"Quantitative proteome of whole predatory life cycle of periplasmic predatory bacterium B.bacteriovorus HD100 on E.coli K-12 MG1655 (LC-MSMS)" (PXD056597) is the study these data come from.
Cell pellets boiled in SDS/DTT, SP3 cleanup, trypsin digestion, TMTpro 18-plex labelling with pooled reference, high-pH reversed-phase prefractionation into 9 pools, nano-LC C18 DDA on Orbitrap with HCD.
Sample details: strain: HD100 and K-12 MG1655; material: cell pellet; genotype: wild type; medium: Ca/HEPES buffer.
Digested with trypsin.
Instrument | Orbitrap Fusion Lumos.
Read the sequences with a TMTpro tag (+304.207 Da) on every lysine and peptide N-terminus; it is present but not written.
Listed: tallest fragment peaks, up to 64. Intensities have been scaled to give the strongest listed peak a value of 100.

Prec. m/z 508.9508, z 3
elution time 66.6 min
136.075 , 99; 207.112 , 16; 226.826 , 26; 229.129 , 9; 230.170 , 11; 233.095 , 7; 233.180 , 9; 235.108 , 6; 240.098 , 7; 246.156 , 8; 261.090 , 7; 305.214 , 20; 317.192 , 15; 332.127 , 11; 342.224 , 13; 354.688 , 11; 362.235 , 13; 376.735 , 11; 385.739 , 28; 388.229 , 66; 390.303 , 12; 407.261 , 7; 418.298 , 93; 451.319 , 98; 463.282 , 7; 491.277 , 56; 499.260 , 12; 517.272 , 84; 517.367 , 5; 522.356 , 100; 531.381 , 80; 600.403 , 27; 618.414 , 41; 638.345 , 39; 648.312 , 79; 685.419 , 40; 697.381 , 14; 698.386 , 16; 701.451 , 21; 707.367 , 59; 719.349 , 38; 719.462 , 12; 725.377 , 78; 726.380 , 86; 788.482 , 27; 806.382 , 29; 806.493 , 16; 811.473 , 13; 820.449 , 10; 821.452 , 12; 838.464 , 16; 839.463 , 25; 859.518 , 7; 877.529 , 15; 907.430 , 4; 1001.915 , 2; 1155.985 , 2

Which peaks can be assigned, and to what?
246.156 (y2) | 317.192 (y3) | 388.229 (y4) | 517.272 (y5) | 648.312 (y6) | 719.349 (y7) | 806.382 (y8) | 907.430 (y9) | 418.298 (b1) | 531.381 (b2) | 618.414 (b3) | 719.462 (b4) | 806.493 (b5) | 877.529 (b6) | 229.129 (y2-NH3) | 499.260 (y5-H2O) | 600.403 (b3-H2O) | 701.451 (b4-H2O) | 788.482 (b5-H2O) | 859.518 (b6-H2O) | 390.303 (a1) | 233.095 (ME-CO internal) | 261.090 (ME internal) | 332.127 (AME internal) | 305.214 (tag ion)

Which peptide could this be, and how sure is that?
LLSTSAMEAAAR (confident)
Probable second peptide in the scan: GEFSIYAK [z=3] - 451.319 (y1) | 491.277 (b2) | 522.356 (y2) | 638.345 (b3) | 685.419 (y3) | 725.377 (b4) | 838.464 (b5)